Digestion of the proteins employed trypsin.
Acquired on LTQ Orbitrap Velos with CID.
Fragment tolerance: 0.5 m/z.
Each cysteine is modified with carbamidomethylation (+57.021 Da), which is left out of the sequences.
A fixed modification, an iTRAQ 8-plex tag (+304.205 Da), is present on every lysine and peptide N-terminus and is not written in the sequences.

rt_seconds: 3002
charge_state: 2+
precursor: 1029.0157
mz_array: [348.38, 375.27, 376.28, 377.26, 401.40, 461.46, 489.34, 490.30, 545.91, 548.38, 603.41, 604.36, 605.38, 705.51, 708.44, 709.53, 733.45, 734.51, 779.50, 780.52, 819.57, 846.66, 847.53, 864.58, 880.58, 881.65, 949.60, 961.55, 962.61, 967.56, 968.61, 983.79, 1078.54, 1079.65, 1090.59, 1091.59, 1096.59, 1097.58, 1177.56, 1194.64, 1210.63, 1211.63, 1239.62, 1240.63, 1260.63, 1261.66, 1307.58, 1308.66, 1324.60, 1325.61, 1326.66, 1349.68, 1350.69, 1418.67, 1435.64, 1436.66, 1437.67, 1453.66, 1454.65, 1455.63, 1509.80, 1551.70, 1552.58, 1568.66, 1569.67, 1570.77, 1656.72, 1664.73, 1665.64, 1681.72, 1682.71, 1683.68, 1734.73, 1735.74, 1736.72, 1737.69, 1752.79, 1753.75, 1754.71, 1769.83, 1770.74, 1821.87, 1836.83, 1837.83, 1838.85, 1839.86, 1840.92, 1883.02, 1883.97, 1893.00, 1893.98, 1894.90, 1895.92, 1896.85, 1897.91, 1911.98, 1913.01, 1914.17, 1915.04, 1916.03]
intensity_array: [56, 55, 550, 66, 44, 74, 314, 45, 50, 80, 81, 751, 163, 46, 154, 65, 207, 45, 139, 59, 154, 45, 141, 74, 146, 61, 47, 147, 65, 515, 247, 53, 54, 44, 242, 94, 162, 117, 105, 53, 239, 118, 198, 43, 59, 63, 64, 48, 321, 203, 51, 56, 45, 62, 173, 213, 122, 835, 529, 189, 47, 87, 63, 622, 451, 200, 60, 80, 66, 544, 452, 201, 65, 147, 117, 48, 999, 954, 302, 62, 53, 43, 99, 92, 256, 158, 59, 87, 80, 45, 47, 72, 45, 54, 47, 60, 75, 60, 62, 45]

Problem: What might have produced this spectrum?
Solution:
1. AIDENNESTACFLIR (near certain)

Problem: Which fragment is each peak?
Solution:
- a_1, 348.38
- b_1, 376.28
- b_1 13C, 377.26
- y_3, 401.40
- a_2, 461.46
- b_2, 489.34
- b_2 13C, 490.30
- y_4, 548.38
- b_3, 604.36
- b_3 13C, 605.38
- a_4, 705.51
- y_5, 708.44
- y_5 13C, 709.53
- b_4, 733.45
- b_4 13C, 734.51
- y_6, 779.50
- y_6 13C, 780.52
- a_5, 819.57
- b_5, 847.53
- y_7, 880.58
- y_7 13C, 881.65
- y_8-H2O, 949.60
- b_6, 961.55
- b_6 13C, 962.61
- y_8, 967.56
- y_8 13C, 968.61
- y_9-H2O, 1078.54
- y_9-H2O 13C, 1079.65
- b_7, 1090.59
- b_7 13C, 1091.59
- y_9, 1096.59
- y_9 13C, 1097.58
- b_8, 1177.56
- y_10, 1210.63
- y_10 13C, 1211.63
- b_9-H2O, 1260.63
- b_9-NH3, 1261.66
- y_11-NH3, 1307.58
- y_11-NH3 13C, 1308.66
- y_11, 1324.60
- y_11 13C, 1325.61
- b_10, 1349.68
- b_10 13C, 1350.69
- y_12-H2O, 1435.64
- y_12-NH3, 1436.66
- y_12-NH3 13C, 1437.67
- y_12, 1453.66
- y_12 13C, 1454.65
- b_11, 1509.80
- y_13-NH3, 1551.70
- y_13-NH3 13C, 1552.58
- y_13, 1568.66
- y_13 13C, 1569.67
- b_12, 1656.72
- y_14-NH3, 1664.73
- y_14-NH3 13C, 1665.64
- y_14, 1681.72
- y_14 13C, 1682.71
- b_13-NH3, 1752.79
- b_13-NH3 13C, 1753.75
- b_13, 1769.83
- b_13 13C, 1770.74
- b_14, 1883.02
- b_14 13C, 1883.97

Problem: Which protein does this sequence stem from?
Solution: Ankyrin repeat and FYVE domain containing 1 (Ankfy1, A0A8I5Y6Q8, Rattus norvegicus), residues 742 to 756 (other genes whose proteins hold it: 1).